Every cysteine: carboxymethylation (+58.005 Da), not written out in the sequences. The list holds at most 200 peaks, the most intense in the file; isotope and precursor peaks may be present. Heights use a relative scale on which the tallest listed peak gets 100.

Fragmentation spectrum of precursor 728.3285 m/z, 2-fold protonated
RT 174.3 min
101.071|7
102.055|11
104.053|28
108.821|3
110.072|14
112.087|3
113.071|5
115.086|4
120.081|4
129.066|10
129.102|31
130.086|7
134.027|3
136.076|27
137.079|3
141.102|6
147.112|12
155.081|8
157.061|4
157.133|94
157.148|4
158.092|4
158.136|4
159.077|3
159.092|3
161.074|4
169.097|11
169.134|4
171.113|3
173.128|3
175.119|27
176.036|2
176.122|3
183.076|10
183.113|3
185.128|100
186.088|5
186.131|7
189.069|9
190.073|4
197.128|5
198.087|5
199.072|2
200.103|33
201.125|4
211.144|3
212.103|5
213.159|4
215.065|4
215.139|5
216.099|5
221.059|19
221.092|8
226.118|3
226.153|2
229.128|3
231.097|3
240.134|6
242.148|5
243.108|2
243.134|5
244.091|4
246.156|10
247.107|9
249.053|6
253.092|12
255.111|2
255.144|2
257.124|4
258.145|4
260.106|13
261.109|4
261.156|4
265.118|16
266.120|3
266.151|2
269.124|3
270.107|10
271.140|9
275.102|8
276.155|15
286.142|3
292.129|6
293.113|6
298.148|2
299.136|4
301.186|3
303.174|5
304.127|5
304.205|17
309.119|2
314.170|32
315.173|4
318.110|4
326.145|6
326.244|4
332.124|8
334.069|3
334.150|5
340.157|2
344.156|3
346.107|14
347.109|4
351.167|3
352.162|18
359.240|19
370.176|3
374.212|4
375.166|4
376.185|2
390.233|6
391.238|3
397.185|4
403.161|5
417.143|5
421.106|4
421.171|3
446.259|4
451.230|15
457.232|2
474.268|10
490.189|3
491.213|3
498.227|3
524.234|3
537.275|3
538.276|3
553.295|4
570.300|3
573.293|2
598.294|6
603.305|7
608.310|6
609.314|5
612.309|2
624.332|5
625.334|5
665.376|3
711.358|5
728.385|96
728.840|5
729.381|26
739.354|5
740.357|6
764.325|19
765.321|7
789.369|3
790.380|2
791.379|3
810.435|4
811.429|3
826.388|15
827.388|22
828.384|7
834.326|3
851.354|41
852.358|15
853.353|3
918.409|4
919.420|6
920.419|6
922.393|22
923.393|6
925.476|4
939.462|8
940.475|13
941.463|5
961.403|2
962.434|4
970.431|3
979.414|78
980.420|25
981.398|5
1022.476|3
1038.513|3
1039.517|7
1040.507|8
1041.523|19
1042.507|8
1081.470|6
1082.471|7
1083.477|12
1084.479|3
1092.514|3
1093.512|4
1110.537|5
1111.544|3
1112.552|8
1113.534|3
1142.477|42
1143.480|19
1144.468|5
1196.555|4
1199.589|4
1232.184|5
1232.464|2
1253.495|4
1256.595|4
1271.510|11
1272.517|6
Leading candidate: ALEYGASCEDIAR - confident, 99%
Theoretical neutral mass: 1454.6348 Da
Share of listed intensity explained: 44%
Backbone bonds with an ion: 11 of 12
Termini: one end was not made by the enzyme
Order not shown by the fragments: A1-L2
Annotated peaks:
b2+ 185.128
a2+ 157.133
y9+ 979.414
y10+ 1142.477
y7+ 851.354
b3+ 314.170
y1+ 175.119
Y immonium 136.076
y9+ iso1 980.420
y8+ 922.393
y6+ 764.325
internal SC-CO 221.059
y10+ iso1 1143.480
y3+ 359.240
internal EY-CO 265.118
y7+ iso1 852.358
y11+ 1271.510
E immonium 102.055
y2+ 246.156
y4+ 474.268
internal GA 129.066
internal YG 221.092
internal EY-H2O 275.102
y5+ 603.305
b2+ iso1 186.131
y6+ iso1 765.321
internal GA-CO 101.071
internal YGA 292.129
y8+ iso1 923.393
internal SC 249.053
y11+ iso1 1272.517
internal EY 293.113
internal LE 243.134
internal GAS 216.099
internal GAS-H2O 198.087
internal LE-CO 215.139
b3+ iso1 315.173
a2+ iso1 158.136
y1-NH3+ 158.092
internal EYGA 421.171
R-NH3 immonium 112.087
internal EY-CO iso1 266.120
Y immonium iso1 137.079
y1+ iso1 176.122
internal AS 159.077
y7-NH3+ 834.326
y2-NH3+ 229.128
y9-H2O+ 961.403

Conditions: Species in the dataset: Callithrix jacchus and Mus musculus. Conditions of this sample: health: normal; time: adult; extract: postsynaptic density fraction. Enzyme used for proteolysis: trypsin. These are HCD spectra acquired on Q Exactive HF-X.